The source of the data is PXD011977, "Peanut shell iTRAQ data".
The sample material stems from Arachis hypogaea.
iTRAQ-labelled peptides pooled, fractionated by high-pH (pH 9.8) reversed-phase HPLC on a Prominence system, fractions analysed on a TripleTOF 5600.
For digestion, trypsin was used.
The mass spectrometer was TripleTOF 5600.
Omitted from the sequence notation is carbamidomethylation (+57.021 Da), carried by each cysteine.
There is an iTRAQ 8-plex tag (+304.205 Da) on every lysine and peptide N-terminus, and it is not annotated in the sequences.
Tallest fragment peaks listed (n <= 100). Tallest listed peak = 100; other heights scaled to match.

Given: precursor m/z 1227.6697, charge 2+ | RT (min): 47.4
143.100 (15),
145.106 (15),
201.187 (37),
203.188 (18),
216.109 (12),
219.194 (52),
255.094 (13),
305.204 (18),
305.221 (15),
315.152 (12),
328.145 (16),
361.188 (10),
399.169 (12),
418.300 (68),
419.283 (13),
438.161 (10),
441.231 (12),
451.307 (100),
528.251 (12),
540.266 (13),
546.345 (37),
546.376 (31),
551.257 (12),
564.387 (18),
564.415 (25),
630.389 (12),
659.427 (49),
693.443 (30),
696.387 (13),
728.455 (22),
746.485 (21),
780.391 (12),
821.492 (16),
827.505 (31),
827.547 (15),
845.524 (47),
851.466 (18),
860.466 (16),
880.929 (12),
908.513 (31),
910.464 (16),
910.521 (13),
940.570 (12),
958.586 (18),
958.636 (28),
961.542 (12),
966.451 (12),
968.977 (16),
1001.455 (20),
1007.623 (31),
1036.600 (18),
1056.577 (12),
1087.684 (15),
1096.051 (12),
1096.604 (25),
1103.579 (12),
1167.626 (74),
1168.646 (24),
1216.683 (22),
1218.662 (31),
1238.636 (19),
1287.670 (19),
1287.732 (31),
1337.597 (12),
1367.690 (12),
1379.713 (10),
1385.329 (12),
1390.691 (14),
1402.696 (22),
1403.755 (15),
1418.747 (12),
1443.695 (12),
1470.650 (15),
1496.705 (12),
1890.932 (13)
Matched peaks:
m/z 451.307: y1
m/z 693.443: y3
m/z 821.492: y4
m/z 908.513: y5
m/z 1036.600: y6
m/z 1167.626: y7
m/z 1367.690: y9
m/z 418.300: b1
m/z 546.345: b2
m/z 659.427: b3
m/z 746.485: b4
m/z 845.524: b5
m/z 958.636: b6
m/z 1087.684: b7
m/z 1216.683: b8
m/z 1287.732: b9
m/z 1890.932: b14
m/z 728.455: b4-H2O
m/z 1218.662: prec-H2O^2+
Top hit: LQLSVLEEAMQSQELK
Assignment confidence: 99%
Calculated monoisotopic mass: 2453.3661 Da
Error: -16.8 ppm
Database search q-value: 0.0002
Protein match: WIT1/2 N-terminal helical bundle domain-containing protein (Ahy_A03g016214, A0A445E2K3)